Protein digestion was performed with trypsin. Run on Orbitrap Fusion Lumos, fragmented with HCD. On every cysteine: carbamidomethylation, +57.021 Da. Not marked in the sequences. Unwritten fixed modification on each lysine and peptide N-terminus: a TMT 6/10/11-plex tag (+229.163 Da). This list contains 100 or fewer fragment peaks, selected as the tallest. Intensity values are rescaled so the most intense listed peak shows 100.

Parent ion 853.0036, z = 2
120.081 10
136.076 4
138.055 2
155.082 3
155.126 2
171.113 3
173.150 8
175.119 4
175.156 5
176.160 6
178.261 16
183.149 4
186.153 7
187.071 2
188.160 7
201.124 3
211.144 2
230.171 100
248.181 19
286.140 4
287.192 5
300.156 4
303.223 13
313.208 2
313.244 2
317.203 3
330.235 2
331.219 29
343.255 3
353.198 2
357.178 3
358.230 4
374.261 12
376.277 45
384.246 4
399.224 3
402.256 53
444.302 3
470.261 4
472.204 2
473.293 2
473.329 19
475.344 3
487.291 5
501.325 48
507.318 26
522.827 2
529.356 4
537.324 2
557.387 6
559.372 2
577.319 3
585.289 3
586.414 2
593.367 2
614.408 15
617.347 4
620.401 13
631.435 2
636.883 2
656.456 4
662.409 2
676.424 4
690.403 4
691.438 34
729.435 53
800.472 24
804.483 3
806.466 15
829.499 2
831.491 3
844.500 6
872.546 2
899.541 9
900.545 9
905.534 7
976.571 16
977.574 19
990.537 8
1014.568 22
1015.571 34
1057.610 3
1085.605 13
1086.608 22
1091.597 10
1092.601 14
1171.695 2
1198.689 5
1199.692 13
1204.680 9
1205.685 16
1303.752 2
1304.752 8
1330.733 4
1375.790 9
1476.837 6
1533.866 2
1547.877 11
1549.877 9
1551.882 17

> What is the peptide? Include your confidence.
TAVLDAVDALMK
Confidence in the match: near certain, 99%

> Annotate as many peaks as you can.
internal AV	171.113
internal DA	187.071
cleaved tag	230.171
internal DAV	286.140
internal LDA	300.156
a1	303.223
b1	331.219
internal AVDA	357.178
a2	374.261
y1	376.277
b2-H2O	384.246
internal AVLD	399.224
b2	402.256
a3	473.329
b3	501.325
y2	507.318
a4	586.414
b4	614.408
y3	620.401
y4	691.438
b5	729.435
b6	800.472
y5	806.466
b7	899.541
b7 iso1	900.545
y6	905.534
y7	976.571
y7 iso1	977.574
b8	1014.568
a9	1057.610
b9	1085.605
y8	1091.597
b10	1198.689
y9	1204.680
y10	1303.752

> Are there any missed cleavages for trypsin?
Missed cleavages: none.

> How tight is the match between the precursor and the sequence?
The computed m/z is 853.0021; the error is therefore +1.7 ppm.

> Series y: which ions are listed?
y1, y2, y3, y4, y5, y6, y7, y8, y9 and y10.

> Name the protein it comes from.
Ran GTPase-activating protein 1 (A0A8C2MHM4), residues 488 to 499 (shared; other genes: 2).